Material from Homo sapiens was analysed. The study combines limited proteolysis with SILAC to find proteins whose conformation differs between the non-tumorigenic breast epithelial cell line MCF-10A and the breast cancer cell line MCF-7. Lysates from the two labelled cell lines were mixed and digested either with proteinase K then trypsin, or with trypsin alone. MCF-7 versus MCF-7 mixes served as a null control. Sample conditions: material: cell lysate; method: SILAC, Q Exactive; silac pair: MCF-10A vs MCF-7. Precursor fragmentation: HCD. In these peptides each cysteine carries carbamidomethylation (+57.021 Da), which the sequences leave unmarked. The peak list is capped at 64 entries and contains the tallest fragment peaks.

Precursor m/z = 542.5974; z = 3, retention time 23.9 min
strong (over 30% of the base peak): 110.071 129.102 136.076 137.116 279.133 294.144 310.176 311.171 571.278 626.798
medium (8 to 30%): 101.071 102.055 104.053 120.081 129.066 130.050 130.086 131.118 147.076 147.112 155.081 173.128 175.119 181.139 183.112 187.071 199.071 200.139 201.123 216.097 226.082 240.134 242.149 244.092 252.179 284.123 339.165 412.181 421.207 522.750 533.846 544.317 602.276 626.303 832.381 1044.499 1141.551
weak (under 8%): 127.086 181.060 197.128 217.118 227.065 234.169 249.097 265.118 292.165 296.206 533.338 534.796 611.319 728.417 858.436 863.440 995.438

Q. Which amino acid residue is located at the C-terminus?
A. K, lysine.

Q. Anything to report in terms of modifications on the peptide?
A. No modifications to list.

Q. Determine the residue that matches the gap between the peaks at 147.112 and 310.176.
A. A residue mass of 163.063, that of tyrosine (Y), matches the observed gap of 163.064.

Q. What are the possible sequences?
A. ENIQPGEQKYEYK 0.99

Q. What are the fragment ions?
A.
ion	m/z
imm. Q	101.071
a(1)	102.055
y(1)-H2O	129.102
y(1)-NH3	130.086
imm. Y	136.076
y(2)-NH3++	147.076
y(1)	147.112
a(2)	216.097
b(2)-H2O	226.082
b(2)-NH3	227.065
b(2)	244.092
int(PGE)	284.123
y(2)-H2O	292.165
y(2)	310.176
b(3)-H2O	339.165
int(QPGE)	412.181
y(3)-H2O	421.207
y(8)++	522.750
y(9)++	571.278
y(4)	602.276
y(10)-H2O++	626.303
y(10)-NH3++	626.798
y(6)	858.436
y(8)	1044.499
y(9)	1141.551

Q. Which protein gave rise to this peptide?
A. Eukaryotic translation initiation factor 4 gamma 1 (EIF4G1, Q04637), residues 585 to 597.

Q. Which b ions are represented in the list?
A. b2.

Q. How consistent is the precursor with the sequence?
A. The theoretical value, m/z 542.5984, yields a relative error of -1.8 ppm.